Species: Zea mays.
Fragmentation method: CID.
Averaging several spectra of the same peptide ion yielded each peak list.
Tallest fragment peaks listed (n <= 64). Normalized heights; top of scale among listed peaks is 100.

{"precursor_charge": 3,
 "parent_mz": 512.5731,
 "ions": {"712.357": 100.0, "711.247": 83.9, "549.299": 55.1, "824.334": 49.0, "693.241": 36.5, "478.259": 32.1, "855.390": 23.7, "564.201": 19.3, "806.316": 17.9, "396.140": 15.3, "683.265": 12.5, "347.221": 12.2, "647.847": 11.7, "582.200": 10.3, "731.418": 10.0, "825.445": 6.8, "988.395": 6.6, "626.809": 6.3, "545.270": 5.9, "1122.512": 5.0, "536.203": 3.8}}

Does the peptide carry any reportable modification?
No, there is none to report.

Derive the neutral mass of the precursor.
1534.697 Da. Working: subtract the proton mass 1.00728 from the m/z, then multiply by 3.

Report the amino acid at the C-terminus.
Lysine (K)

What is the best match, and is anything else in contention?
EEHGEEIYAMVTK
Confidence in the match: 99%

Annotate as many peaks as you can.
347.221  y3
396.140  b3
478.259  y4
549.299  y5
564.201  b5-H2O
582.200  b5
693.241  b6-H2O
711.247  b6
712.357  y6
806.316  b7-H2O
824.334  b7
825.445  y7
1122.512  y10-H2O

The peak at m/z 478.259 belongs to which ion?
m/z 478.259 is y4: the last 4 residues (MVTK), charge 1+.

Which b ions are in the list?
b3, b5, b6 and b7.

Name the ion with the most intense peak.
m/z 712.357 is due to y6, that is, the last 6 residues (YAMVTK), charge 1+.